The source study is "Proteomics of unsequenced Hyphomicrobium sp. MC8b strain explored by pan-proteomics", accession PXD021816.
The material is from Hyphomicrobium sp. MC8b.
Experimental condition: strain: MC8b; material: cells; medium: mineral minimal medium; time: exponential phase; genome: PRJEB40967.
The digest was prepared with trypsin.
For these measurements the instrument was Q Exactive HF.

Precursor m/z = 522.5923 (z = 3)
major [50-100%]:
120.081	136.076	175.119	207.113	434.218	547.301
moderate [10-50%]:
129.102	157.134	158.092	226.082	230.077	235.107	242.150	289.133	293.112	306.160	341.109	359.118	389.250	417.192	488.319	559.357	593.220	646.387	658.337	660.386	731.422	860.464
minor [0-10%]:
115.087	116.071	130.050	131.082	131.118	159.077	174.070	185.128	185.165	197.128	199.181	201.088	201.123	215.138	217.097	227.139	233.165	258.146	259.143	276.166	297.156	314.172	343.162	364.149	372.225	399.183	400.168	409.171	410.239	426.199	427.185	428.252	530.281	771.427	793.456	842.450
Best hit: AYENDLEALLQMR, 99%
Modified residues: none
Backbone bonds with an ion: 10 of 12
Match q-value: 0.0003
Observed mass: 1564.755 Da
Labelled peaks: y4 (547.301), immonium Y (136.076), y1 (175.119), a2 (207.113), y3 (434.218), y6 (731.422), y5 (660.386), y1-17 (158.092), y7 (860.464), y2 (306.160), b2 (235.107), internal END-18 (341.109), internal LQ (242.150), y2-17 (289.133), y3-17 (417.192), internal END (359.118), internal AL-28 (157.134), b5 (593.220), internal YE (293.112), internal ND (230.077), internal AL (185.128), y7-18 (842.450), internal NDL (343.162), internal EA (201.088), internal LEA (314.172), b3 (364.149), b2-18 (217.097)